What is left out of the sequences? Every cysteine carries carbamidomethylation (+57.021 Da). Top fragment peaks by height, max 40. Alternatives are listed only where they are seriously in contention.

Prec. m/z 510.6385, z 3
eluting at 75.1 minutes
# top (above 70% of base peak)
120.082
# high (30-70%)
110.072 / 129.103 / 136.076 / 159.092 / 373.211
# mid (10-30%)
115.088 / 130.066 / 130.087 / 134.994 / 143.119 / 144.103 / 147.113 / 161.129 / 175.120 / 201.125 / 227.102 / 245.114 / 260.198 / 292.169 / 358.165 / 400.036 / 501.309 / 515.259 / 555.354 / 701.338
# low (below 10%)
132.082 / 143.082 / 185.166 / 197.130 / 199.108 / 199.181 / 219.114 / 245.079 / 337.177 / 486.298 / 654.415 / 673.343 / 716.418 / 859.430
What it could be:
1. DKVVLVLNYIPEK | high, 90%
Mods: none
Molecular formula: C72H120N16O20
Mass error: +4.7 ppm
Bond coverage: 5 of 12
Fragment ions: 147.11: y1, 373.21: y3, 486.30: y4, 555.35: b5, 654.42: b6, 129.10: y1-H2O, 130.09: y1-NH3, 130.07: y2-NH3 2+, 227.10: b2-NH3, 136.08: immonium Y

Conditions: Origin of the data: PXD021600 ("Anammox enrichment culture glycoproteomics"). The study covers Candidatus Kuenenia stuttgartensis and Candidatus Brocadia sapporoensis. Conditions of this sample: material: enrichment culture biomass. Protease: trypsin. Mass spectrometer: Q Exactive. Fragmentation method: HCD.